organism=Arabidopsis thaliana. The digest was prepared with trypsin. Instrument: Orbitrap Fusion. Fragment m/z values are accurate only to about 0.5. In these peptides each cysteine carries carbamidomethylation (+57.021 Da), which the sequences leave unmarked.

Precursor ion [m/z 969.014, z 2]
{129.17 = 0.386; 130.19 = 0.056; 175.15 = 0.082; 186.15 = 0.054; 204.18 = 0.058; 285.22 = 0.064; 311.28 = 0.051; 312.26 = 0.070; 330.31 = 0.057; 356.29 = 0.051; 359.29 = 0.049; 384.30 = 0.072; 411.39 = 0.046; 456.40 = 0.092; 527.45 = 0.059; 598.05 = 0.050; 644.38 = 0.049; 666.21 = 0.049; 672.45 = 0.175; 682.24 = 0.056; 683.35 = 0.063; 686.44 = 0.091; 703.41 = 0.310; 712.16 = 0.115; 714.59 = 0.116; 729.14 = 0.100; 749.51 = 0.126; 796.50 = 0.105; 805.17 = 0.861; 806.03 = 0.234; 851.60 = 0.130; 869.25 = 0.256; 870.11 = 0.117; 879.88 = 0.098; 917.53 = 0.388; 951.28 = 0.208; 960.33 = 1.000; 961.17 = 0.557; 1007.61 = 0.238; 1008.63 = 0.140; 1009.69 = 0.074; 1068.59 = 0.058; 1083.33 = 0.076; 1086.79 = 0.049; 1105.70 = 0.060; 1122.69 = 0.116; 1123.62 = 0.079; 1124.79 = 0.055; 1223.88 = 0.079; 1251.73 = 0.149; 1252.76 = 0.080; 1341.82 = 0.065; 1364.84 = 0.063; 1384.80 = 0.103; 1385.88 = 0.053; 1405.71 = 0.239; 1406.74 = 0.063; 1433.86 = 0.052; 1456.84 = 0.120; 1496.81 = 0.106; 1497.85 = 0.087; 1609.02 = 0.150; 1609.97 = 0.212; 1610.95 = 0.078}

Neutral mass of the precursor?
The neutral mass is 1936.013 Da, from (m/z − 1.00728) × 2.

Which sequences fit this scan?
EAKPFIEDGVHAQNLIR, probability 99%

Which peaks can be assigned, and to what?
{"y1 +R": 175.15, "y6": 714.59, "y7 +H": 851.60, "y9 +GV": 1007.61, "y10 +D": 1122.69, "y11 +E": 1251.73, "y12 +I": 1364.84, "y14 +PF": 1609.02, "y14 2+": 805.17, "y15 2+ +K": 869.25, "b6": 686.44, "b10": 1086.79, "b11 +H": 1223.88, "b13 2+ +AQ": 712.16, "y3-NH3": 384.30, "y10-NH3": 1105.70, "b3-H2O": 311.28, "b3-NH3": 312.26, "b10-H2O": 1068.59, "b13-NH3": 1405.71, "prec-H2O 2+": 960.33, "y9 iso1": 1008.63, "y10 iso1": 1123.62, "y11 iso1": 1252.76, "b13-NH3 iso1": 1406.74}